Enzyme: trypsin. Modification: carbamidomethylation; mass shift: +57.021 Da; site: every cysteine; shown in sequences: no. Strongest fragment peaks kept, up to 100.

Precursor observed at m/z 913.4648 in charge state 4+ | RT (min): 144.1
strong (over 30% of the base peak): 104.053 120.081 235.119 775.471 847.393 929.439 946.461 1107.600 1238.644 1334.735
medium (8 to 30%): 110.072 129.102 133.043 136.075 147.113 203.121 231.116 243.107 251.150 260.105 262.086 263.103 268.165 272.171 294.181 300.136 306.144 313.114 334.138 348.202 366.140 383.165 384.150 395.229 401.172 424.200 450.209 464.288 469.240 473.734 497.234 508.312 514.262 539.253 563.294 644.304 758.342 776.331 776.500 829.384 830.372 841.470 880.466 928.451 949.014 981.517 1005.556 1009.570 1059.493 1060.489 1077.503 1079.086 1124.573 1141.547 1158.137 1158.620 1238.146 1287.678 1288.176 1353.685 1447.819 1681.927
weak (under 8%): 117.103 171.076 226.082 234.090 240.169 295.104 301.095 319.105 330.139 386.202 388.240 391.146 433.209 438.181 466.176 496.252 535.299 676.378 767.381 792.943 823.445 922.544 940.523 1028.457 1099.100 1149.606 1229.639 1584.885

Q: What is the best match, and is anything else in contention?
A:
- QNSAIFDAVMVCTGFLTNPHLPLDSFPGILTFK, 98%

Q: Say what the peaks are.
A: 104.053 -> immonium M | 110.072 -> immonium H | 120.081 -> immonium F | 129.102 -> y(1)-H2O | 133.043 -> immonium C(cam) | 147.113 -> y(1) | 203.121 -> VM-CO internal | 226.082 -> b(2)-NH3 | 231.116 -> VM internal | 234.090 -> CT-CO internal | 235.119 -> PH internal | 243.107 -> b(2) | 251.150 -> HL internal | 260.105 -> VC internal | 262.086 -> CT internal | 263.103 -> FD internal | 268.165 -> PGI internal | 294.181 -> y(2) | 301.095 -> CTG-H2O internal | 306.144 -> TGF internal | 313.114 -> b(3)-NH3 | 319.105 -> CTG internal | 330.139 -> b(3) | 334.138 -> FDA internal | 348.202 -> PHL internal | 383.165 -> b(4)-H2O | 384.150 -> b(4)-NH3 | 386.202 -> NSAI internal | 388.240 -> y(7)^2 | 391.146 -> MVC internal | 395.229 -> y(3) | 433.209 -> FDAV internal | 450.209 -> TNPH internal | 466.176 -> CTGF internal | 496.252 -> b(5)-H2O | 497.234 -> b(5)-NH3 | 508.312 -> y(4) | 514.262 -> b(5) | 644.304 -> b(6)-NH3 | 758.342 -> b(7)-H2O | 775.471 -> y(7) | 792.943 -> y(14)^2 | 829.384 -> b(8)-H2O | 830.372 -> b(8)-NH3 | 841.470 -> y(15)^2 | 847.393 -> b(8) | 922.544 -> y(8) | 928.451 -> b(9)-H2O | 929.439 -> b(9)-NH3 | 946.461 -> b(9) | 949.014 -> y(17)^2 | 1005.556 -> y(18)^2 | 1009.570 -> y(9) | 1059.493 -> b(10)-H2O | 1060.489 -> b(10)-H2O isotope | 1077.503 -> b(10) | 1079.086 -> y(19)^2 | 1107.600 -> y(20)^2 | 1149.606 -> y(21)-NH3^2 | 1238.146 -> y(22)^2 | 1238.644 -> y(22)^2 isotope | 1287.678 -> y(23)^2 | 1288.176 -> y(23)^2 isotope | 1334.735 -> y(12) | 1447.819 -> y(13) | 1584.885 -> y(14) | 1681.927 -> y(15)

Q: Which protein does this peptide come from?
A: Flavin-containing monooxygenase 1 (Fmo1, P50285), residues 135 to 167.